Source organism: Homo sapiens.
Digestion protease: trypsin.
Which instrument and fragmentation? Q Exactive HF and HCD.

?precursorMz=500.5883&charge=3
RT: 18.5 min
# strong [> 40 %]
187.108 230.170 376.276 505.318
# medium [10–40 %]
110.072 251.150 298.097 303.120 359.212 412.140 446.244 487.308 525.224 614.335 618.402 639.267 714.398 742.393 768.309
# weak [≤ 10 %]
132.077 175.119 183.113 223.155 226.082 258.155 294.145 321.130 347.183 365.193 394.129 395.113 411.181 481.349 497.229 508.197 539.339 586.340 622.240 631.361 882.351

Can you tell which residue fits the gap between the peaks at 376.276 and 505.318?
Observed difference: 129.042. Matching residue: glutamate (E). Residue mass: 129.043.

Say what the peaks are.
376.276 y1 +K(+229.16), 505.318 y2 +E, 618.402 y3 +I, 412.140 b3 +NC(+57.02)H, 525.224 b4 +L, 639.267 b5 +N, 768.309 b6 +E, 882.351 b7 +N, 487.308 y2-H2O, 394.129 b3-H2O, 395.113 b3-NH3, 508.197 b4-NH3, 622.240 b5-NH3, 497.229 a4, 223.155 int(HL-CO), 251.150 int(HL), 298.097 int(C(+57.02)H), 365.193 int(HLN), 411.181 int(C(+57.02)HL), 110.072 H immonium, 230.170 intact tag

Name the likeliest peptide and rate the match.
NC(+57.02)HLNENIEK(+229.16) [0.99]

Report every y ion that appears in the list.
y1, y2 and y3.

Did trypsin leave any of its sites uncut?
None.